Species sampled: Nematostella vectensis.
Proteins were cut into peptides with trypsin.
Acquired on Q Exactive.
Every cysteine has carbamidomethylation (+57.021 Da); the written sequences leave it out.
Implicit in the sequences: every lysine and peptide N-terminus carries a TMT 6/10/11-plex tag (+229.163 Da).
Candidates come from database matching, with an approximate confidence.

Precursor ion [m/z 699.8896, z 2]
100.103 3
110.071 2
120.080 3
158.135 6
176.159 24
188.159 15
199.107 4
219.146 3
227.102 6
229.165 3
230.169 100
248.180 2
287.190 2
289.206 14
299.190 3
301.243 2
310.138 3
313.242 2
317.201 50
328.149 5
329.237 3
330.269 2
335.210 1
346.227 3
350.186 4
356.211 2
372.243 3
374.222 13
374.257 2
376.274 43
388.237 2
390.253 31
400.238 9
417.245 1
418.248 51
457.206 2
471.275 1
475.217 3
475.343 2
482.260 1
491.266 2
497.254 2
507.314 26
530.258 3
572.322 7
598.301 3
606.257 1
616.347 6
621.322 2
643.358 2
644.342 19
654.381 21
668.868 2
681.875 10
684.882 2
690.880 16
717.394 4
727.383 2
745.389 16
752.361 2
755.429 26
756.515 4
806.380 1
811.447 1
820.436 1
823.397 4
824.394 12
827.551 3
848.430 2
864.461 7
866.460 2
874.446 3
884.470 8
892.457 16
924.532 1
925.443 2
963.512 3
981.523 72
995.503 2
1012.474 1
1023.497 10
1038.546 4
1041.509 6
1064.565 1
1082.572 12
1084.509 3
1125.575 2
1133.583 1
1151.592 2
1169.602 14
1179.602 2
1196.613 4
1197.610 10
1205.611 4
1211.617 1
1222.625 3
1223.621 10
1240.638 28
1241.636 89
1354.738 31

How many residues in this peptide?
8 amino acid residues.

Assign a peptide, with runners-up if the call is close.
1) STPETFMK (99%)

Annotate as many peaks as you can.
376.274 [y1] | 507.314 [y2] | 654.381 [y3] | 755.429 [y4] | 884.470 [y5] | 981.523 [y6] | 491.266 [y6^2+] | 1082.572 [y7] | 317.201 [b1] | 418.248 [b2] | 644.342 [b4] | 745.389 [b5] | 892.457 [b6] | 1023.497 [b7] | 866.460 [y5-18] | 963.512 [y6-18] | 482.260 [y6-18^2+] | 1064.565 [y7-18] | 400.238 [b2-18] | 727.383 [b5-18] | 874.446 [b6-18] | 289.206 [a1] | 390.253 [a2] | 616.347 [a4] | 717.394 [a5] | 864.461 [a6] | 995.503 [a7] | 690.880 [parent-18^2+] | 199.107 [TP internal] | 227.102 [PE internal] | 310.138 [TPE-18 internal] | 328.149 [TPE internal] | 475.217 [PETF internal] | 606.257 [PETFM internal] | 120.080 [Imm-F] | 230.169 [whole tag]

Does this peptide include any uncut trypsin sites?
None present.

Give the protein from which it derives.
Ubiquitin carboxyl-terminal hydrolase (NEMVEDRAFT_v1g107252, A7S784), residues 192 to 199.